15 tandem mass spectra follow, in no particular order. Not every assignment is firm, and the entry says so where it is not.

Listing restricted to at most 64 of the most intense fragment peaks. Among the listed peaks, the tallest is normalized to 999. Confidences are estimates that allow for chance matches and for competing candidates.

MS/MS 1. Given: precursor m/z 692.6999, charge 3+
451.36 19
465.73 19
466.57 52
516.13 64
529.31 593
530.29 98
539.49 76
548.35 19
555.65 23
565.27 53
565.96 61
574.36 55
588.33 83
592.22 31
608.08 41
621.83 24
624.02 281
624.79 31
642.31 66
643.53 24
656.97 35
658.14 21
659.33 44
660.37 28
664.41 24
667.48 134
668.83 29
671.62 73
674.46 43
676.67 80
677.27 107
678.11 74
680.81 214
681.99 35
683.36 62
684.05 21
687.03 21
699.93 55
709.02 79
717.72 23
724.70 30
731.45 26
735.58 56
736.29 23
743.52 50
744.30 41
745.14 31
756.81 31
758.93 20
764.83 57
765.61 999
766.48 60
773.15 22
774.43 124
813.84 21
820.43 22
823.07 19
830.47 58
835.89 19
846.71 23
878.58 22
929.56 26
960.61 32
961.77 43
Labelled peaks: y(4) (529.31), y(4) M+1 (530.29), b(9)(2+) (624.02), y(5) (642.31), b(10)(2+) (667.48), y(6) (743.52), b(12)-18(2+) (765.61), b(12)(2+) (774.43), y(7) (830.47), y(8) (929.56)
Putative peptide: [+304.2071]-SSQQPVSEVSTIPC[+57.0215]PR
Posterior probability: 90%
Could also be: -
Monoisotopic mass: 2075.0642 Da
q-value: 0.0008
Source protein: Pericentriolar material 1 protein (PCM1, Q15154)
Location: 1572-1587
Taxon: Homo sapiens

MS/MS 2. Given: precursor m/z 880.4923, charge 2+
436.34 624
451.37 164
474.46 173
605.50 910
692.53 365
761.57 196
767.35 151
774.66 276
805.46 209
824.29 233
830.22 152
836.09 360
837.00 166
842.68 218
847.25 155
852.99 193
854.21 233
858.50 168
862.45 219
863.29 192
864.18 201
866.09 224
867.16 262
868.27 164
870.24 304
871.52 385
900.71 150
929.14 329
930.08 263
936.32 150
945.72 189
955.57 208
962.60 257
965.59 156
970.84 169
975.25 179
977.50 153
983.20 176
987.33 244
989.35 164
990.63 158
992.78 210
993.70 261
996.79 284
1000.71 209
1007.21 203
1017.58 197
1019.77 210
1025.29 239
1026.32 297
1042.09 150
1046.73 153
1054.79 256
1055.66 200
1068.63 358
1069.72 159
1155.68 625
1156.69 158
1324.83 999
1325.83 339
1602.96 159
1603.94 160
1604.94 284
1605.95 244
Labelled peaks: b(1) (436.34), y(1) (451.37), y(3) (605.50), y(4) (692.53), b(4) (767.35), y(5) (805.46), parent-18(2+) (871.52), b(6) (955.57), y(7) (993.70), b(7) (1068.63), b(7) M+1 (1069.72), b(8) (1155.68), b(8) M+1 (1156.69), y(10) (1324.83), y(10) M+1 (1325.83)
Putative peptide: [+304.2071]-MPSFGMLSPGK[+304.2071]
Posterior probability: 99%
Could also be: -
Monoisotopic mass: 1758.9658 Da
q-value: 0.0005
Source protein: Protein AHNAK2 (AHNAK2, Q8IVF2)
Location: 4470-4480
Taxon: Homo sapiens

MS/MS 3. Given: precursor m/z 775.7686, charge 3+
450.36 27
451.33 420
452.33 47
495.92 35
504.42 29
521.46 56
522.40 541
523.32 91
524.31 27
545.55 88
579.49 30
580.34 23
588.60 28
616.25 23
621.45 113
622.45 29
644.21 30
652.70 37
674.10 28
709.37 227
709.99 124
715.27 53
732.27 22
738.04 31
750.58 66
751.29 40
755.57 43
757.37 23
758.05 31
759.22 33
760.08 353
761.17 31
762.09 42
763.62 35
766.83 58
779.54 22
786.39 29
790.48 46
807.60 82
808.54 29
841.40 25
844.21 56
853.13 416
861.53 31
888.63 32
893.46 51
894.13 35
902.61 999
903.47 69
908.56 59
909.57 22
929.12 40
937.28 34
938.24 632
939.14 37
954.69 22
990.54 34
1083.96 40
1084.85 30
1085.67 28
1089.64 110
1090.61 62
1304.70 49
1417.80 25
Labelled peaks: y(1) (451.33), y(1) M+1 (452.33), y(2)-18 (504.42), y(2) (522.40), y(2) M+1 (523.32), b(7)(2+) (545.55), y(3) (621.45), y(3) M+1 (622.45), b(10)(2+) (709.37), y(4) (750.58), b(11)(2+) (760.08), y(5) (807.60), y(5) M+1 (808.54), b(13)(2+) (853.13), b(5) (861.53), b(14)(2+) (902.61), y(6) (908.56), y(6) M+1 (909.57), b(15)(2+) (938.24), b(6) (990.54), b(7) (1089.64), b(7) M+1 (1090.61), b(9) (1304.70), b(10) (1417.80)
Putative peptide: [+304.2071]-QDLEAEVSQLTGEVAK[+304.2071]
Posterior probability: 99%
Could also be: -
Monoisotopic mass: 2324.2721 Da
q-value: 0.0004
Source protein: Protein diaphanous homolog 1 (DIAPH1, O60610)
Location: 535-550
Taxon: Homo sapiens

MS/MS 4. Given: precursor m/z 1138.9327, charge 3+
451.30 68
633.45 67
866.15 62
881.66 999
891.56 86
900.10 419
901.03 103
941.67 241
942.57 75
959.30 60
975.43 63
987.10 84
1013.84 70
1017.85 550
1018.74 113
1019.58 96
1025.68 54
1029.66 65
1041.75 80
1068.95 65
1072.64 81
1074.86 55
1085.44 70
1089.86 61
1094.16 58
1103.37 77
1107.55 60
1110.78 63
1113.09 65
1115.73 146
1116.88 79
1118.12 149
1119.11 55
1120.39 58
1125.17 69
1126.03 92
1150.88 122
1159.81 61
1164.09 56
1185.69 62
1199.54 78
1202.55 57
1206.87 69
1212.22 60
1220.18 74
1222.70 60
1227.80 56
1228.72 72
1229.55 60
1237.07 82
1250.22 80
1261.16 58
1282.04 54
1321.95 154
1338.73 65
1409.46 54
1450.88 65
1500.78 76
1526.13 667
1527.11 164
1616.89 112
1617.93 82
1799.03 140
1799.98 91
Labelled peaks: y(1) (451.30), b(13)(2+) (900.10), y(5) (941.67), y(5) M+1 (942.57), b(6) (1025.68), b(16)(2+) (1094.16), y(7) (1115.73), y(7) M+1 (1116.88), b(17)(2+) (1150.88), b(22)(2+) (1409.46), b(10) (1500.78), y(11) (1616.89), y(11) M+1 (1617.93), b(13) (1799.03), b(13) M+1 (1799.98)
Putative peptide: [+304.2071]-TDLPFFDTC[+57.0215]VANLPYQISSPFVFK[+304.2071]
Posterior probability: 90%
Could also be: -
Monoisotopic mass: 3413.7867 Da
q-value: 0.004
Source protein: Dimethyladenosine transferase (DIMT1, Q9UNQ2)
Location: 117-140
Taxon: Homo sapiens

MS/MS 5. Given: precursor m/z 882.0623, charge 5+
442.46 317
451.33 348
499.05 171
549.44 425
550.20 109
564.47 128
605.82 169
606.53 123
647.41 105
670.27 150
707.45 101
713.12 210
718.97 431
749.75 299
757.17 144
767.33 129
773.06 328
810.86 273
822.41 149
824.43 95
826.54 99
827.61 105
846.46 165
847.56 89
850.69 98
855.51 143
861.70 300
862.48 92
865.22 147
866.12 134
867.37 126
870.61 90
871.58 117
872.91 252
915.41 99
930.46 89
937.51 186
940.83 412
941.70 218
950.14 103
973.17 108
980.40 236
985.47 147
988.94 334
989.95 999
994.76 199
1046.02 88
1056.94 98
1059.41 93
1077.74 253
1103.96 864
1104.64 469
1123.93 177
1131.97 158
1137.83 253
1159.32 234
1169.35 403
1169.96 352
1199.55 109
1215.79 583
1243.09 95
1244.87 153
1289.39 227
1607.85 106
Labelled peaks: y(2)(2+) (442.46), y(1) (451.33), y(3)(2+) (499.05), y(4)(2+) (549.44), y(8)(2+) (757.17), y(12)(2+) (988.94), y(13)(2+) (1046.02), b(13)(2+) (1077.74), b(7) (1104.64), b(14)(2+) (1159.32), b(15)(2+) (1215.79), b(16)(2+) (1289.39)
Putative peptide: [+304.2071]-DGEQIEQEEDDEK[+304.2071]YIFSDDSSQLTIK[+304.2071]K[+304.2071]
Posterior probability: 99%
Could also be: -
Monoisotopic mass: 4405.2807 Da
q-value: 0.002
Source protein: Neural cell adhesion molecule 1 (NCAM1, P13591)
Location: 250-276
Taxon: Homo sapiens

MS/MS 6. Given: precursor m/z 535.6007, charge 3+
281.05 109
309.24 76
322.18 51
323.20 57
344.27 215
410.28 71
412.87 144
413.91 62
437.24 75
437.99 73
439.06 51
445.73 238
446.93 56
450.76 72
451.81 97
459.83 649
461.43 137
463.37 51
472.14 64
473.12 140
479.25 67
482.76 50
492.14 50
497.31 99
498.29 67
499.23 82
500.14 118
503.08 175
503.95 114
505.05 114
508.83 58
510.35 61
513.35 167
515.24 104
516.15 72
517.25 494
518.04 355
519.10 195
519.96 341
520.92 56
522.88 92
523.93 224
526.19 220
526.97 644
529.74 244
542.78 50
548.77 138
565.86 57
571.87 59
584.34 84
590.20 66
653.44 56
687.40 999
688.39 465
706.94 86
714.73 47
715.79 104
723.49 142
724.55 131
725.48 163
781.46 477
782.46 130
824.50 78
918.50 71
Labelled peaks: y(6)(2+) (344.27), y(7)(2+) (412.87), b(6)(2+) (459.83), y(4) (461.43), b(2) (479.25), y(9)(2+) (519.96), parent-18(3+) (529.74), y(5) (590.20), b(4) (653.44), y(6) or b(10)(2+) (687.40), b(11)-18(2+) (706.94), b(11)(2+) (715.79), b(5) (781.46), b(5) M+1 (782.46), y(7) (824.50), b(6) (918.50)
Putative peptide: [+304.2071]-SSSSQHPEQTGR
Posterior probability: 99%
Could also be: -
Monoisotopic mass: 1603.7875 Da
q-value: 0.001
Source protein: Protein PRRC2B (PRRC2B, Q5JSZ5)
Location: 924-935
Taxon: Homo sapiens

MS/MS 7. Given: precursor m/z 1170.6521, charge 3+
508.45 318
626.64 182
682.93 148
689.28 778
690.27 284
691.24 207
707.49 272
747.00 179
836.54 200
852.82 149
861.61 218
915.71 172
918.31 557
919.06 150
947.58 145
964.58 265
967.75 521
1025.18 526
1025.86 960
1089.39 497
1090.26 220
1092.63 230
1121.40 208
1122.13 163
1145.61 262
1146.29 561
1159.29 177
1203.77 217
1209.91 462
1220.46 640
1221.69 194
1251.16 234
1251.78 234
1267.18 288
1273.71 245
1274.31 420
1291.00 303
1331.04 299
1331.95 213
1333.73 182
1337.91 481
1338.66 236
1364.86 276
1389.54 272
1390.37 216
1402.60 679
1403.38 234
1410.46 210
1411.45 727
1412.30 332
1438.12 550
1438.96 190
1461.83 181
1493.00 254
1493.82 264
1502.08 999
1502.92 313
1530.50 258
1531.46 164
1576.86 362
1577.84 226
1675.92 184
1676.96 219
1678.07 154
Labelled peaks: y(2) (508.45), b(8)(2+) (626.64), b(9)(2+) (682.93), y(4) (707.49), b(10)(2+) (747.00), y(5) (836.54), b(12)(2+) (861.61), b(13)(2+) (918.31), y(6)-17 (947.58), y(6) (964.58), b(14)(2+) (967.75), b(15)(2+) (1025.18), b(16)(2+) (1089.39), y(7) (1092.63), b(17)(2+) (1145.61), b(18)(2+) (1209.91), y(8) (1220.46), b(8) (1251.78), b(19)(2+) (1273.71), y(9) (1333.73), b(20)(2+) (1337.91), b(9) (1364.86), b(21)(2+) (1402.60), b(22)(2+) (1438.12), y(10) (1461.83), b(10) or b(23)-18(2+) (1493.00), b(23)(2+) (1502.08), y(11) (1576.86), y(11) M+1 (1577.84), y(12) (1675.92), y(12) M+1 (1676.96)
Putative peptide: [+304.2071]-EVLHNQLLLQTQLVDQLQQQEAQGK[+304.2071]
Posterior probability: 99%
Could also be: -
Monoisotopic mass: 3508.9499 Da
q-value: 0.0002
Source protein: Golgin subfamily A member 2 (GOLGA2, Q08379)
Location: 634-658
Taxon: Homo sapiens

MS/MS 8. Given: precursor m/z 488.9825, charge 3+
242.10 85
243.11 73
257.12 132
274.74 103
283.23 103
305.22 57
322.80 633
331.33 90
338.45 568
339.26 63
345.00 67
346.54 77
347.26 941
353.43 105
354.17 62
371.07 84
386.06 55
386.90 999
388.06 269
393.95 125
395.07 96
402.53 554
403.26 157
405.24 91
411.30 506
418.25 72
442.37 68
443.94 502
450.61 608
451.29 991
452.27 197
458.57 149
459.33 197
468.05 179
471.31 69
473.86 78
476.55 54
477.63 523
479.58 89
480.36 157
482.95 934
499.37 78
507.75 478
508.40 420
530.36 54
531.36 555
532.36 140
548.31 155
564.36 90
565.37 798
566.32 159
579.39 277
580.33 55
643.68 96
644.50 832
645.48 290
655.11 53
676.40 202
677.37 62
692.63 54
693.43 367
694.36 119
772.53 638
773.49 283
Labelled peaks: y(2)(2+) (283.23), y(3)(2+) (347.26), b(4)(2+) (386.90), y(4)(2+) (411.30), b(1) (418.25), b(5)(2+) (450.61), y(1) (451.29), y(1) M+1 (452.27), y(5)(2+) (468.05), parent-18(3+) (482.95), b(6)(2+) (507.75), b(2) (531.36), b(2) M+1 (532.36), y(2)-17 (548.31), y(2) (565.37), y(2) M+1 (566.32), b(3) (644.50), b(3) M+1 (645.48), y(3)-17 (676.40), y(3)-17 M+1 (677.37), y(3) (693.43), y(3) M+1 (694.36), b(4) (772.53), b(4) M+1 (773.49)
Putative peptide: [+304.2071]-LLIQQNK[+304.2071]
Posterior probability: 70%
Could also be: [+304.2071]-LLLQQNK[+304.2071], probability 30%

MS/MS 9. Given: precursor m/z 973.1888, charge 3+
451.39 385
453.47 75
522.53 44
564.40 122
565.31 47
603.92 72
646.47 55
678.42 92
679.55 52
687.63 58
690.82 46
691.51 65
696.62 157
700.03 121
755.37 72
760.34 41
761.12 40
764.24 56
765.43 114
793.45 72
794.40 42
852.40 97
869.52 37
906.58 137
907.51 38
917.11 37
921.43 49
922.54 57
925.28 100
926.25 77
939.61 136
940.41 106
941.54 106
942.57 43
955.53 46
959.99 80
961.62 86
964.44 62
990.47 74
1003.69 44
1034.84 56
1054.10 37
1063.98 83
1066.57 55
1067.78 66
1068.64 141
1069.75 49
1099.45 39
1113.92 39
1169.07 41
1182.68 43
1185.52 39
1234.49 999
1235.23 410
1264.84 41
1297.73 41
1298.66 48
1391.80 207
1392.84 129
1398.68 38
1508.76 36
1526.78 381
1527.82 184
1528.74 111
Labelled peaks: y(1) (451.39), y(2) (564.40), y(2) M+1 (565.31), b(3) (646.47), y(3) (678.42), y(3) M+1 (679.55), y(10)(2+) (696.62), b(9)(2+) (700.03), y(11)(2+) (760.34), y(4) (765.43), b(4) (793.45), b(4) M+1 (794.40), y(5) (852.40), b(5) (906.58), b(5) M+1 (907.51), y(6)-17 (922.54), b(13)(2+) (925.28), y(6) (939.61), b(6) (1066.57), y(7) (1068.64), y(7) M+1 (1069.75), b(19)(2+) (1234.49), b(8) (1297.73), y(10) (1391.80), y(10) M+1 (1392.84), b(9) (1398.68), b(10)-18 (1508.76), b(10) (1526.78), b(10) M+1 (1527.82)
Putative peptide: [+304.2071]-LEVFLC[+57.0215]C[+57.0215]ATQPIIESSSNIK[+304.2071]
Posterior probability: 99%
Could also be: -
Monoisotopic mass: 2916.5586 Da
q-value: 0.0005
Source protein: Protein XRP2 (RP2, O75695)
Location: 125-144
Taxon: Homo sapiens

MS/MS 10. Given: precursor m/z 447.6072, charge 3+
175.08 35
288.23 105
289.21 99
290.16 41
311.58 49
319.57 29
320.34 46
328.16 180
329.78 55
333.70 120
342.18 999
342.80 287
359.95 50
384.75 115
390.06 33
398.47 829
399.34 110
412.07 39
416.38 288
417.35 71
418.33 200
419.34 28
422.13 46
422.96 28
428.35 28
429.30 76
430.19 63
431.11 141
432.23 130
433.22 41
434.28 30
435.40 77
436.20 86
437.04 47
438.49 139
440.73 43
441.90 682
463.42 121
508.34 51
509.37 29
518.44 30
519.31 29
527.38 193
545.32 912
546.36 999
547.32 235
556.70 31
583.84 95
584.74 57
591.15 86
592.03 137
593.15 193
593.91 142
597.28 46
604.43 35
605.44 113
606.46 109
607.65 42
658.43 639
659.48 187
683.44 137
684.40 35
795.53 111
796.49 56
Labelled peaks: y(1) (175.08), y(2) (288.23), y(5)(2+) (329.78), b(3)(2+) (342.18), y(6)(2+) (398.47), y(3) (416.38), y(3) M+1 (417.35), b(1) (418.33), b(1) M+1 (419.34), parent-18(3+) (441.90), b(5)(2+) (463.42), b(6)(2+) (527.38), y(4) (545.32), b(2) (546.36), b(2) M+1 (547.32), b(7)(2+) (583.84), y(5) (658.43), y(5) M+1 (659.48), b(3) (683.44), b(3) M+1 (684.40), y(6) (795.53)
Putative peptide: [+304.2071]-LQHLEQLR
Posterior probability: 99%
Could also be: -
Monoisotopic mass: 1339.7897 Da
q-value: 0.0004

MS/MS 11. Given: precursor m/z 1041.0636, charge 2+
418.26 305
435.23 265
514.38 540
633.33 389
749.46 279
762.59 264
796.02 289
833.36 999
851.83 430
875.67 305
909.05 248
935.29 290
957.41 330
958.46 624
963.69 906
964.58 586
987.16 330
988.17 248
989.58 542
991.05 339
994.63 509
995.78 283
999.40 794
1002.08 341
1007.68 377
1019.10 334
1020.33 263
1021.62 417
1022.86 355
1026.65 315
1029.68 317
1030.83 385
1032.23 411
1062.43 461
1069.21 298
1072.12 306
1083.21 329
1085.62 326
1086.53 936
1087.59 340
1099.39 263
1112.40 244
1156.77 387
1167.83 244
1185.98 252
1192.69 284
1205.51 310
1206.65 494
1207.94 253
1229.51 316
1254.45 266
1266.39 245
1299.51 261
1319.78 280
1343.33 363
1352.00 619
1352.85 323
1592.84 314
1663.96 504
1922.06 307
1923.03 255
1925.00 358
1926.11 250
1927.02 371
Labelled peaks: b(1) (418.26), y(3) (435.23), y(5) (749.46), b(4) (762.59), b(5) (875.67), b(6) (989.58), parent-18(2+) (1032.23), y(9) (1206.65), y(10) (1319.78), y(12) (1592.84), y(13) (1663.96)
Putative peptide: [+304.2071]-LASWINLTEQWPYR
Posterior probability: 90%
Could also be: -
Monoisotopic mass: 2080.1067 Da
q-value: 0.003
Source protein: Kinase D-interacting substrate of 220 kDa (KIDINS220, Q9ULH0)
Location: 965-978
Taxon: Homo sapiens

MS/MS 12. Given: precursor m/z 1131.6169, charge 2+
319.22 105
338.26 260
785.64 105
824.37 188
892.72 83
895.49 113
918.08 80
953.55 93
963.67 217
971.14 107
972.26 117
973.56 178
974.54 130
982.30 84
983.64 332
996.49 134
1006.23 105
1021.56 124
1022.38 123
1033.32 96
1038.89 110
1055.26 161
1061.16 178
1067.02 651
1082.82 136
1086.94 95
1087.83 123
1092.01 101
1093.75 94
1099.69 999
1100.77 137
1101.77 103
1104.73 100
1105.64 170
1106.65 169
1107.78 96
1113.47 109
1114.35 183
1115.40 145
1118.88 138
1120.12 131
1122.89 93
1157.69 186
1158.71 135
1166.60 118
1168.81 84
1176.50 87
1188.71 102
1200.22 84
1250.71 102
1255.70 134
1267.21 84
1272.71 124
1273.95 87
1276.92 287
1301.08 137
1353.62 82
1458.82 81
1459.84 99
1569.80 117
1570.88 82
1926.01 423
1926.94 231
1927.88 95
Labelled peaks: y(8) or b(6)-17 (973.56), b(7) (1105.64), parent-18(2+) (1122.89), y(10) (1157.69), b(8) (1176.50), y(11)-17 (1255.70), y(11) (1272.71), y(13) (1458.82), y(14)-18 (1569.80), y(14)-18 M+1 (1570.88)
Putative peptide: [+304.2071]-QLEESVDALSEELVQLR
Posterior probability: 90%
Could also be: -
Monoisotopic mass: 2261.2075 Da
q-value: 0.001
Source protein: Kinesin-1 heavy chain (KIF5B, P33176)
Location: 659-675
Taxon: Homo sapiens

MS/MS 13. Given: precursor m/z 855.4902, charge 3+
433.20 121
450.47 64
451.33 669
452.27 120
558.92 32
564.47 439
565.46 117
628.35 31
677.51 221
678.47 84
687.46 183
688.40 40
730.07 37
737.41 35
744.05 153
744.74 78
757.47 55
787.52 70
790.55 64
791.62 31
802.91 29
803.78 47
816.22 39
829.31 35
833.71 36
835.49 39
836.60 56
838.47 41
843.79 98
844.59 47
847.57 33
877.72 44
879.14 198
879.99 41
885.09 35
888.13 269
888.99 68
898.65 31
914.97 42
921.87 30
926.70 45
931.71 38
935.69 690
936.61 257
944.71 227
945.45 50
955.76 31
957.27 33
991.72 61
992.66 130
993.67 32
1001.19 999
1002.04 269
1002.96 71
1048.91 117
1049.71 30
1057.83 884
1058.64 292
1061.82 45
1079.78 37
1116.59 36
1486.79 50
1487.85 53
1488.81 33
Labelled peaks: b(1) (433.20), y(1) (451.33), y(1) M+1 (452.27), y(2) (564.47), y(2) M+1 (565.46), y(3) (677.51), y(3) M+1 (678.47), b(9)(2+) (687.46), b(10)(2+) (744.05), b(4) (757.47), b(11)(2+) (787.52), y(4) (790.55), y(4) M+1 (791.62), y(5) (877.72), b(13)-18(2+) (879.14), b(13)(2+) (888.13), b(14)-18(2+) (935.69), b(14)(2+) (944.71), y(6) (991.72), b(15)(2+) (1001.19), b(16)-18(2+) (1048.91), b(16)(2+) (1057.83), b(7) (1116.59), b(10) (1486.79), b(10) M+1 (1487.85)
Putative peptide: [+304.2071]-QPQVDMLQEISNSLLIK[+304.2071]
Posterior probability: 99%
Could also be: -
Monoisotopic mass: 2563.4541 Da
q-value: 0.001
Source protein: Nesprin-2 (SYNE2, Q8WXH0)
Location: 6717-6733
Taxon: Homo sapiens

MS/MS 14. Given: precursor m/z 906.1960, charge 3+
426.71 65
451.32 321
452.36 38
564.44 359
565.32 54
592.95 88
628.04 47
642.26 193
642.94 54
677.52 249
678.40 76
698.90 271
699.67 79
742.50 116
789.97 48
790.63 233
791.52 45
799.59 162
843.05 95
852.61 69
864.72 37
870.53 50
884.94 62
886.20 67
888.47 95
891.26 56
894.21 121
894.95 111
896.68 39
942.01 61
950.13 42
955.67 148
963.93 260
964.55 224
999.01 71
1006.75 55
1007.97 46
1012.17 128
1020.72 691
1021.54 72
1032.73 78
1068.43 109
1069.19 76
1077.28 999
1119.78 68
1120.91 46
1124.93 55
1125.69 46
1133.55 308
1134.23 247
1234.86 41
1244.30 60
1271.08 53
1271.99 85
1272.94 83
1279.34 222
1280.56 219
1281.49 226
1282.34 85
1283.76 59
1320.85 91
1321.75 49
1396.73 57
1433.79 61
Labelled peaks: y(1) (451.32), y(1) M+1 (452.36), y(2) (564.44), y(2) M+1 (565.32), b(5)(2+) (592.95), b(6)(2+) (642.26), y(3) (677.52), y(3) M+1 (678.40), b(7)(2+) (698.90), b(8)(2+) (742.50), y(4) (790.63), y(4) M+1 (791.52), b(9)(2+) (799.59), b(10)(2+) (843.05), b(2) (852.61), b(12)(2+) (963.93), b(13)(2+) (1020.72), y(6) (1032.73), b(14)(2+) (1077.28), y(7) (1119.78), y(7) M+1 (1120.91), b(15)(2+) (1133.55), b(6) (1283.76), y(9) (1320.85), y(9) M+1 (1321.75), b(7) (1396.73), y(10) (1433.79)
Putative peptide: [+304.2071]-K[+304.2071]DSNMVLSNSNQLLLK[+304.2071]
Posterior probability: 99%
Could also be: -
Monoisotopic mass: 2715.5775 Da
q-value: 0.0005
Source protein: Kin of IRRE-like protein 1 (KIRREL1, Q96J84)
Location: 344-359
Taxon: Homo sapiens

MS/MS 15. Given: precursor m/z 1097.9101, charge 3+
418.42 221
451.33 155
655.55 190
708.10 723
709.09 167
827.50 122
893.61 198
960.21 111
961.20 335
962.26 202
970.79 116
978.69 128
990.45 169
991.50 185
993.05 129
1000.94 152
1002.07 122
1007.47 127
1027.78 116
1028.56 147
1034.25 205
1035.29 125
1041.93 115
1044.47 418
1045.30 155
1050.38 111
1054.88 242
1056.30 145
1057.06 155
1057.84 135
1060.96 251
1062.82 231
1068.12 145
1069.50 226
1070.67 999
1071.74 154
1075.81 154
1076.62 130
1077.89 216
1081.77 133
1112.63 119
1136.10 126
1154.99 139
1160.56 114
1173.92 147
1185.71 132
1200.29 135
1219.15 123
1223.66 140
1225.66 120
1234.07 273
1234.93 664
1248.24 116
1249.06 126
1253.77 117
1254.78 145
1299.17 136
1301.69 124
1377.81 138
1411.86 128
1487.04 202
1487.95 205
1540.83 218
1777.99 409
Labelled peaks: y(1) (451.33), y(4) (708.10), y(4) M+1 (709.09), b(5) (893.61), b(6) (990.45), b(16)(2+) (1070.67), y(19)(2+) (1200.29), b(19)-18(2+) (1234.07), b(22)(2+) (1377.81)
Putative peptide: [+304.2071]-VTFQLPDPSITFYPDDQESVGISK[+304.2071]
Posterior probability: 65%
Could also be: [+304.2071]-GPRVLYFGDHLYSDLADLMLRHGWR, probability 10%; none of these, probability 25%

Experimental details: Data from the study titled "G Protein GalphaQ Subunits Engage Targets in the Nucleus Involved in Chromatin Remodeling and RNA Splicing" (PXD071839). Sample: Homo sapiens. Experimental condition: strain: HEK293A; material: cells; extract: streptavidin pulldown of biotinylated proteins; multiplexed conditions: Galphaq(Q209L)-TurboID, Galphaq(wild type)-TurboID, TurboID-CaaX control. Proteolysis was carried out with trypsin. MS instrument: Orbitrap Fusion | fragmentation: CID. Fragment masses are of low resolution, good to about 0.5 m/z.